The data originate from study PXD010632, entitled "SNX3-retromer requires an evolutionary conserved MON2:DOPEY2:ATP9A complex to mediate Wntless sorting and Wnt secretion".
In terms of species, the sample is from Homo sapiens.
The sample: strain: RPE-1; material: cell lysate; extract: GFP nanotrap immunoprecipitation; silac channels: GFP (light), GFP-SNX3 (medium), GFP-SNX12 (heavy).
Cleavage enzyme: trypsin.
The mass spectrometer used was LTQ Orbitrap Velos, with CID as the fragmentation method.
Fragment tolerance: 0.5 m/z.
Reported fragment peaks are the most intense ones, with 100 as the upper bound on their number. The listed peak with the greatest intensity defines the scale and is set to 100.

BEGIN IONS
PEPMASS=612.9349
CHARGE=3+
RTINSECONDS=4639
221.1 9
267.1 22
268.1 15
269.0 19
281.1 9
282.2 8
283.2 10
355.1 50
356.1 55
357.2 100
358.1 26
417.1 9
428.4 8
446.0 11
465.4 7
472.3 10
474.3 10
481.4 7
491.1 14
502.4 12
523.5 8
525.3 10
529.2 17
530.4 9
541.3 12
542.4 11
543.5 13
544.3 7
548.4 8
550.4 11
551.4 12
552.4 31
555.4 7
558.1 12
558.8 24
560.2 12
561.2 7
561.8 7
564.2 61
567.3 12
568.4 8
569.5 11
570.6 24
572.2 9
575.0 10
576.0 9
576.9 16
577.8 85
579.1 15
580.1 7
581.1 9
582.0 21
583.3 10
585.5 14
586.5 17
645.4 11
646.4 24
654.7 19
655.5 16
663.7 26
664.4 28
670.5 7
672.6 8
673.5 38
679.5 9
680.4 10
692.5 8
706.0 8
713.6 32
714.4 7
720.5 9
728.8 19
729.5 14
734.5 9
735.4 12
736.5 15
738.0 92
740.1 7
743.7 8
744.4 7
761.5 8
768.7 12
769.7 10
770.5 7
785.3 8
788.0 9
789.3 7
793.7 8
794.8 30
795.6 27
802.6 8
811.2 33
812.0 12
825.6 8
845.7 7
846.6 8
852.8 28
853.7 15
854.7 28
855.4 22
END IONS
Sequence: GASFEELC[+57.0215]HNYTQDR[+10.0083], 0.99
Modified residues: carbamidomethylation on C8 and a heavy SILAC label on R15 | Chemical formula: C70[13C]6H111N19[15N]4O28S | Monoisotopic mass: 1835.7772 Da | Precursor error: +3.1 ppm | Matched intensity: 15% | Bond coverage: 8 of 14 | Protein: Unconventional myosin-XVIIIa (MYO18A, Q92614) | Location: 804-818 | Neutral mass: 1835.783 Da
Annotated peaks:
m/z 428.4: y3+
m/z 472.3: y7++
m/z 529.2: y4+
m/z 552.4: y8++
m/z 673.5: y10++
m/z 692.5: y5+
m/z 734.5: b7+
m/z 738.0: y11++
m/z 789.3: y6-NH3+
m/z 811.2: y12++